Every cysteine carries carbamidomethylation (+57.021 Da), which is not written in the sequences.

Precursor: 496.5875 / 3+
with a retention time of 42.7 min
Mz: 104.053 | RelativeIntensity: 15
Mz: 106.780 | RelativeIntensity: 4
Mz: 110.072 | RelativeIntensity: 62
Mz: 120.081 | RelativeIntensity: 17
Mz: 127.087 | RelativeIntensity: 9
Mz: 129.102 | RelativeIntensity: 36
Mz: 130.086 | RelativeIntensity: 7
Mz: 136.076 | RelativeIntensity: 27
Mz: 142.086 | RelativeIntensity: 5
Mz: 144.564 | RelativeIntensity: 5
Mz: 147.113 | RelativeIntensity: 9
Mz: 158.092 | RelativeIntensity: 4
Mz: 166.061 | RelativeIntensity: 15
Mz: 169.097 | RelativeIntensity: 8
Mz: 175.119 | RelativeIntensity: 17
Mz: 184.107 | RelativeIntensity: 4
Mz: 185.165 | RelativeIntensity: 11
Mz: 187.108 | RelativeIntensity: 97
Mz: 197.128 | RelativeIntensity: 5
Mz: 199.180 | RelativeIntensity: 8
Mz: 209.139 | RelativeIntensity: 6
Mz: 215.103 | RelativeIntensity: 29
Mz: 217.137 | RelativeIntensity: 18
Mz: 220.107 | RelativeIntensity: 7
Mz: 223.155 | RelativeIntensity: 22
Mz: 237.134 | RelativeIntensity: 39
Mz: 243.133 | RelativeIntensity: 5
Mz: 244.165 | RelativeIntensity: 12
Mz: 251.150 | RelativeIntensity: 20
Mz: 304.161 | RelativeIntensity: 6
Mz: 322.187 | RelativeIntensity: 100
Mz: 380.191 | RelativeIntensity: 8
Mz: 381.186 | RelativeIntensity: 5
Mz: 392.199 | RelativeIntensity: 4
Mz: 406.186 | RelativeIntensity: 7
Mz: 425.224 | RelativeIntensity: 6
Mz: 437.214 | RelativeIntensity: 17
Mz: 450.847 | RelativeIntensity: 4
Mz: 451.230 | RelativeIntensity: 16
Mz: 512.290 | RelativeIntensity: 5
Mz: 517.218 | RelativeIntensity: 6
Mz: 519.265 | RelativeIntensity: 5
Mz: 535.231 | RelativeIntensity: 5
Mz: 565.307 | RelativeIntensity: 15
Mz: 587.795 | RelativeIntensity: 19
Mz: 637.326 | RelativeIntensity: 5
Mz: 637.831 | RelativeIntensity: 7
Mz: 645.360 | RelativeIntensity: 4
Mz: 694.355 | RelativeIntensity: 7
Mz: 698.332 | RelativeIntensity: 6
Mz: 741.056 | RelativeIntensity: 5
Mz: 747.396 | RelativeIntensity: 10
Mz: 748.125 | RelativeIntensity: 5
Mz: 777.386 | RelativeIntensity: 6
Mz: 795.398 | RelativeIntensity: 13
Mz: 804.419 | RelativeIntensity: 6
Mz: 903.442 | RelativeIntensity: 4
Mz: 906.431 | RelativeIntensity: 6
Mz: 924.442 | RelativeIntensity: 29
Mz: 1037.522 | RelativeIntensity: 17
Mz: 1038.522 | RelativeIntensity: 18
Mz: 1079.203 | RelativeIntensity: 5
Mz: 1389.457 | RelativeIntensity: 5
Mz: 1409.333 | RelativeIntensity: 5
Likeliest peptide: DVVHIETEKDFR
Confidence: 0.99
Monoisotopic mass: 1486.7416 Da | Share of listed intensity explained: 68% | Bond coverage: 10 of 11 | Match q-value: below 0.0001 | Protein match: Protein disulfide-isomerase A5 (pdia5, A0A8C4E663) | Position in protein: 160-171
Assignments: immonium H 110.07, immonium F 120.08, y1-NH3 158.09, y1 175.12, a2 187.11, int(VH-CO) 209.14, b2 215.10, int(HI-CO) 223.16, int(VH) 237.13, int(IE) 243.13, int(HI) 251.15, y2 322.19, int(HIE) 380.19, y9+++ 392.20, y10+++ 425.22, y3 437.21, b4 451.23, y8++ 519.27, y4 565.31, y9++ 587.80, y10++ 637.33, y10++ isotope 637.83, y5 694.36, y6-H2O 777.39, y6 795.40, y7-H2O 906.43, y7 924.44, y8 1037.52, y8 isotope 1038.52

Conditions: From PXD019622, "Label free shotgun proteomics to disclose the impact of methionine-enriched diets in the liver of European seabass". The specimen is from Dicentrarchus labrax. Experimental condition: material: liver; time: 85 days of feeding. Peptides were generated by digestion with trypsin. The instrument used was Q Exactive.